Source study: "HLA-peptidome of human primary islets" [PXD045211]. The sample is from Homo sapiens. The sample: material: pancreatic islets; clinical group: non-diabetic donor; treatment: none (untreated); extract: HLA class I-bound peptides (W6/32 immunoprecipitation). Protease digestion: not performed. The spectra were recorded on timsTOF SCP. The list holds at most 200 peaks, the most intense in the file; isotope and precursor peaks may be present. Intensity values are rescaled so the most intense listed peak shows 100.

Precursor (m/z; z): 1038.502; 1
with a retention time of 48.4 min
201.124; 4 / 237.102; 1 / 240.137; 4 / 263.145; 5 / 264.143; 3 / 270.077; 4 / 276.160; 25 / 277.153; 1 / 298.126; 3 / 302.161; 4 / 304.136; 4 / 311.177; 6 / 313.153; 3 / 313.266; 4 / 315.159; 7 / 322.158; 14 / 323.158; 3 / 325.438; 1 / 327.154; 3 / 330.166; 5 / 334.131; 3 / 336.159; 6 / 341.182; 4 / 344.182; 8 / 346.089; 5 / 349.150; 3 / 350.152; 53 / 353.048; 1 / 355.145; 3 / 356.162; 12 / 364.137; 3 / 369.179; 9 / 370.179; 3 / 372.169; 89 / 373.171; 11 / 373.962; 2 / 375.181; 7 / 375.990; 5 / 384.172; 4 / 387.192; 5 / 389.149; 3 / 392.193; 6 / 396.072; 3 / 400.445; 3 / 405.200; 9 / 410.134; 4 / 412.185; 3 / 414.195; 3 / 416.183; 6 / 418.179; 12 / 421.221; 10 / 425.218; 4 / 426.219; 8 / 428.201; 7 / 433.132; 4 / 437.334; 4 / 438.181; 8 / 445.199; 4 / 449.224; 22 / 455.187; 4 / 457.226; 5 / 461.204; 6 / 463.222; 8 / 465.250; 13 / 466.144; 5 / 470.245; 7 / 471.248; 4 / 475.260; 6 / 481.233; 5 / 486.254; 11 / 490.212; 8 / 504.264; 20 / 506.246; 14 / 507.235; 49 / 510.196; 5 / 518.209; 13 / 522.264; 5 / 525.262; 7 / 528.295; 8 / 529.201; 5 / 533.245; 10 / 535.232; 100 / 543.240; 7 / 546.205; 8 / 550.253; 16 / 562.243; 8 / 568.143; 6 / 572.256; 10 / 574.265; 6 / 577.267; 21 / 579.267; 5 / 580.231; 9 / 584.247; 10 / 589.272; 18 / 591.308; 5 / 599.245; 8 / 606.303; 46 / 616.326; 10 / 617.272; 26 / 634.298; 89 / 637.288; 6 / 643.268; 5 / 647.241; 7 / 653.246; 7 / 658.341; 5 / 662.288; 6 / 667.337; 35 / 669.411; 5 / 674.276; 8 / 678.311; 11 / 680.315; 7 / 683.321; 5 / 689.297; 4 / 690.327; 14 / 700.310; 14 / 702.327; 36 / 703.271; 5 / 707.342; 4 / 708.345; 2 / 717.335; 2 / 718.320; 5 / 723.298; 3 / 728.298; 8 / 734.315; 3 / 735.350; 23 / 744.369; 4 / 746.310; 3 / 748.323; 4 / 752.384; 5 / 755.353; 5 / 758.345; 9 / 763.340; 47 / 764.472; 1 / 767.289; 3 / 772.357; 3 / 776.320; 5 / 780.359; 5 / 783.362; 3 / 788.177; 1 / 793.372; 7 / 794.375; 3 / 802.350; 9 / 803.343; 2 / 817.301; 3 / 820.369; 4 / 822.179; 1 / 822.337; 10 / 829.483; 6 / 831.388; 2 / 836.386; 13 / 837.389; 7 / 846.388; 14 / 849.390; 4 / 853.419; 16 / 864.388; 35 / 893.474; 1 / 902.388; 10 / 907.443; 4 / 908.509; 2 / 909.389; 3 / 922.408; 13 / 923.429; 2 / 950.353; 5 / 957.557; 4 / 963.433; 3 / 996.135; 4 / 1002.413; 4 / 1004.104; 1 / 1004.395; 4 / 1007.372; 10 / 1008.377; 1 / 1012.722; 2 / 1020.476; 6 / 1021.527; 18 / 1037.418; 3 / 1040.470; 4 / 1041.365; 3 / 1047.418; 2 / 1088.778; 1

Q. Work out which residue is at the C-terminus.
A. Valine, written V.

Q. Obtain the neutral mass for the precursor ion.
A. Neutral mass: 1037.495 Da; formula: (m/z − 1.00728) × 1.

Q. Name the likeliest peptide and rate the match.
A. GQWYVETGV [99%]

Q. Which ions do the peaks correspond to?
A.
276.160  y_3
330.166  internal-VET
344.182  a_3
372.169  b_3
373.171  b_3 isotope
387.192  y_4-H2O
405.200  y_4
449.224  internal-WYV
486.254  y_5-H2O
504.264  y_5
507.235  a_4
518.209  b_4-NH3
535.232  b_4
606.303  a_5
617.272  b_5-NH3
634.298  b_5
667.337  y_6
735.350  a_6
746.310  b_6-NH3
763.340  b_6
836.386  a_7
837.389  a_7 isotope
846.388  b_7-H2O
853.419  y_7
864.388  b_7
963.433  y_8-H2O
1020.476  precursor-H2O

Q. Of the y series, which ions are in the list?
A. y3, y4, y5, y6 and y7.

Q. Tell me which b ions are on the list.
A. b3, b4, b5, b6 and b7.

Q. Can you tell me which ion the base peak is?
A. Peak at m/z 535.232, assigned b_4: the first 4 residues (GQWY), charge 1+.